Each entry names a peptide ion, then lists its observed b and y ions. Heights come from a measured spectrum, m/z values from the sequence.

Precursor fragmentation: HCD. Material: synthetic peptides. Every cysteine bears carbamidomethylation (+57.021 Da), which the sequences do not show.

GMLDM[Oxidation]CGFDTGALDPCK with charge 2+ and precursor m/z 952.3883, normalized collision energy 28
147.113	30	y(1)
189.069	110	b(2)
302.153	40	b(3)
307.143	60	y(2)
404.196	999	y(3)
417.180	50	b(4)
519.223	280	y(4)
564.216	60	b(5)
632.307	110	y(5)
703.344	50	y(6)
724.246	60	b(6)
744.302	90	y(13)^2
760.366	170	y(7)
801.815	50	y(14)^2
858.357	100	y(15)^2
861.413	190	y(8)
928.336	40	b(8)
976.440	260	y(9)
1043.363	60	b(9)
1123.509	100	y(10)
1144.411	30	b(10)
1180.530	290	y(11)
1272.469	30	b(12)
1340.561	200	y(12)
1385.553	40	b(13)
1487.596	50	y(13)
1500.580	100	b(14)
1602.623	40	y(14)

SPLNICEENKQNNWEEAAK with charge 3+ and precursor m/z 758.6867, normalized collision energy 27
147.113	130	y(1)
185.092	380	b(2)
218.150	110	y(2)
289.187	110	y(3)
298.176	260	b(3)
412.219	360	b(4)
418.230	120	y(4)
525.303	270	b(5)
545.252	40	y(9)^2
547.272	130	y(5)
593.282	20	b(10)^2
609.299	100	y(10)^2
657.311	50	b(11)^2
666.321	160	y(11)^2
685.334	60	b(6)
714.333	40	b(12)^2
730.842	100	y(12)^2
733.352	130	y(6)
771.354	50	b(13)^2
795.363	170	y(13)^2
814.376	50	b(7)
847.394	110	y(7)
864.394	30	b(14)^2
875.378	959	y(14)^2
931.921	579	y(15)^2
943.419	60	b(8)
961.437	200	y(8)
988.942	999	y(16)^2
993.437	30	b(16)^2
1028.955	20	b(17)^2
1045.484	559	y(17)^2
1057.462	40	b(9)
1089.496	140	y(9)
1094.010	30	y(18)^2
1185.557	40	b(10)
1217.591	20	y(10)
1331.634	20	y(11)
1589.719	10	y(13)

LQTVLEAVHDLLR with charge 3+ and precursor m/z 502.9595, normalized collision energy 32
175.119	180	y(1)
242.150	629	b(2)
288.203	50	y(2)
327.190	370	y(5)^2
343.198	110	b(3)
376.724	100	y(6)^2
401.287	250	y(3)
412.243	300	y(7)^2
442.266	30	b(4)
476.764	380	y(8)^2
496.282	80	b(9)^2
516.314	360	y(4)
533.306	999	y(9)^2
582.840	270	y(10)^2
633.364	659	y(11)^2
653.373	839	y(5)
697.394	40	y(12)^2
752.441	440	y(6)
823.478	699	y(7)
952.521	619	y(8)
1065.605	639	y(9)
1164.674	20	y(10)

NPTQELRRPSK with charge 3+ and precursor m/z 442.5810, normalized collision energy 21
212.103	158	b(2)
378.746	316	y(6)^2
507.296	289	y(8)^2
557.820	947	y(9)^2
570.252	53	b(5)
606.346	999	y(10)^2

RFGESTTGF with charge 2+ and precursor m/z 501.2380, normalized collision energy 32
166.086	999	y(1)
223.108	759	y(2)
289.140	10	b(5)^2
304.177	20	b(2)
324.155	100	y(3)
361.198	30	b(3)
490.241	230	b(4)
577.273	200	b(5)
678.321	300	b(6)
779.368	500	b(7)
836.390	569	b(8)

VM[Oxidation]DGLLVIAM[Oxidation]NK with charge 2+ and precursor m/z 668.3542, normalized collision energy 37
147.113	110	y(1)
247.111	480	b(2)
261.156	639	y(2)
362.138	260	b(3)
408.191	589	y(3)
419.159	330	b(4)
479.228	999	y(4)
532.244	130	b(5)
592.312	699	y(5)
645.328	90	b(6)
691.381	460	y(6)
744.396	20	b(7)
804.465	320	y(7)
917.549	40	y(8)
974.570	80	y(9)
1089.597	120	y(10)